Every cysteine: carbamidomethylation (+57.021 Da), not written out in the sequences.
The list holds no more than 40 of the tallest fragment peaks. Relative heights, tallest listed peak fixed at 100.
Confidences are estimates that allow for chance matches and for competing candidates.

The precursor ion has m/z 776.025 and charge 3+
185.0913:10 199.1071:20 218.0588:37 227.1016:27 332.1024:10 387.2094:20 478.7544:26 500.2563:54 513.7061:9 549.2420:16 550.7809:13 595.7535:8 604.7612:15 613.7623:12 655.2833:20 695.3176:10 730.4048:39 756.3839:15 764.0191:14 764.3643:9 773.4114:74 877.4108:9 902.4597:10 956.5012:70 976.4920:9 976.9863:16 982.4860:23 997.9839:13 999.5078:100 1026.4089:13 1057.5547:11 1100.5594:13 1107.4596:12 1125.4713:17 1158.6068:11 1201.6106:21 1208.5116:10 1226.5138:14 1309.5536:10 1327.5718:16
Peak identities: internal-PS = 185.0913 | internal-TP = 199.1071 | b2 = 218.0588 | internal-PE = 227.1016 | b3 = 332.1024 | y7(2+) = 387.2094 | y9(2+) = 500.2563 | b10(2+) = 513.7061 | y10(2+) = 550.7809 | b12-18(2+) = 604.7612 | b12(2+) = 613.7623 | b13-18(2+) = 655.2833 | y7-17 = 756.3839 | y7 = 773.4114 | y8 = 902.4597 | y9-17 = 982.4860 | y19(2+) = 997.9839 | y9 = 999.5078 | b10 = 1026.4089 | y10 = 1100.5594 | b11-18 = 1107.4596 | b11 = 1125.4713 | y11 = 1201.6106 | b12-18 = 1208.5116 | b12 = 1226.5138 | b13-18 = 1309.5536 | b13 = 1327.5718
Ranked matches: {"GCNPSGHTQSVTTPEPAK(carb)EGTK": "40%"}
Observed mass: 2325.053 Da

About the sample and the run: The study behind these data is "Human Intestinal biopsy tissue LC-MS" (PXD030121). The sample is from Homo sapiens. Recorded for this sample: material: colon biopsy tissue; clinical group: severe ulcerative colitis; treatment: none (no infliximab history). Digestion was done with trypsin. MS2 spectra: HCD, acquired on Orbitrap Exploris 480.